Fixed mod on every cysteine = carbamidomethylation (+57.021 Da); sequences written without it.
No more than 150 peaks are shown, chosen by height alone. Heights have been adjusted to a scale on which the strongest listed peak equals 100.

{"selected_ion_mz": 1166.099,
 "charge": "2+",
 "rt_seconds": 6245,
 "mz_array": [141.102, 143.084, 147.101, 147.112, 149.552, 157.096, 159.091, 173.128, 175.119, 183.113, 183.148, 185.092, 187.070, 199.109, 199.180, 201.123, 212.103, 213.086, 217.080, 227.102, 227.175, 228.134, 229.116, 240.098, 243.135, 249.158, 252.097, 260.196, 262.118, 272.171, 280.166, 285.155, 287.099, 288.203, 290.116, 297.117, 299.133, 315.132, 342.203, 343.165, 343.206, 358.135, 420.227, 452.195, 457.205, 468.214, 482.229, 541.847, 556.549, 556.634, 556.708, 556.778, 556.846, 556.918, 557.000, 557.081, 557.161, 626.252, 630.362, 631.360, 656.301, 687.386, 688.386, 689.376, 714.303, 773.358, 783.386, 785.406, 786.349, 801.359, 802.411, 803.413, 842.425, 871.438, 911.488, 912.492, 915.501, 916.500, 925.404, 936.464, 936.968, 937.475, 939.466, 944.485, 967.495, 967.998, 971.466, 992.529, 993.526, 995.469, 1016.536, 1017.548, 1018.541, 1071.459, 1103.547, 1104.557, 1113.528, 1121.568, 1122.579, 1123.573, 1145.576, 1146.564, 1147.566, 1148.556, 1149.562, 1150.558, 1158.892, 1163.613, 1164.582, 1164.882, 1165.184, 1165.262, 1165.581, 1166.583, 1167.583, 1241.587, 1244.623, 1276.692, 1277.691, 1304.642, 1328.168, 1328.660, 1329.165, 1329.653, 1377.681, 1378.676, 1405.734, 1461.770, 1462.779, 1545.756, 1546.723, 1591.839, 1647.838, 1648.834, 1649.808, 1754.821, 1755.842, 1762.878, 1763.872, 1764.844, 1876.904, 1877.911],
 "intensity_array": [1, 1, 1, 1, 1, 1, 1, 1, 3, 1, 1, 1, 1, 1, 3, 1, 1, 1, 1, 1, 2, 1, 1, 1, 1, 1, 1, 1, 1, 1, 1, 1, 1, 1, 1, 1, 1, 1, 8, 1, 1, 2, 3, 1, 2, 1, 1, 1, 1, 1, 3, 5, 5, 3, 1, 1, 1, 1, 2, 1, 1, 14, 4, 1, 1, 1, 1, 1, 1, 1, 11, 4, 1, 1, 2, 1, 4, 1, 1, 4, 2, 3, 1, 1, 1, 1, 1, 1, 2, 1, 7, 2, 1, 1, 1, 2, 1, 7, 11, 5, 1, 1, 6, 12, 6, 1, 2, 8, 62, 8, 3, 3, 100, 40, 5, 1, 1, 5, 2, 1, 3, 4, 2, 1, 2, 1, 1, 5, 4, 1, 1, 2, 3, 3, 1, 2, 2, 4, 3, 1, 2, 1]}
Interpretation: LIDLNN(deam)GEGQIFTIDGPLCLK
Confidence: very high
Modified residues: deamidation on N6; Molecular formula: C103H167N25O34S; Backbone bonds with an ion: 16 of 20; From protein: Integrator complex subunit 14 (INTS14, Q96SY0); Location: 175-195; Species: Homo sapiens; Observed mass: 2330.183 Da; Residues the ladder does not order: G7-E8, G9-Q10, P17-L18
Ions assigned:
687.386,y6
802.411,y7
1163.613,y10
342.203,b3
1016.536,y9
1461.770,y13
1276.692,y11
915.501,y8
1462.779,y13 13C
1762.878,y16
688.386,y6 13C
803.413,y7 13C
1763.872,y16 13C
420.227,y3
199.180,a2
1648.834,y15 13C
1647.838,y15
227.175,b2
1017.548,y9 13C
1277.691,y11 13C
630.362,y5
1876.904,y17
1877.911,y17 13C
260.196,y2
916.500,y8 13C
147.112,y1
631.360,y5 13C
343.206,b3 13C
287.099,int. NN(deam)G

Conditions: The biological source of the sample is Homo sapiens. Conditions of this sample: strain: NB4; material: cells; medium: RPMI-1640; method: label-free nanoLC-MS/MS, Q Exactive, Top10 HCD. The digestion used trypsin. Ions fragmented via HCD.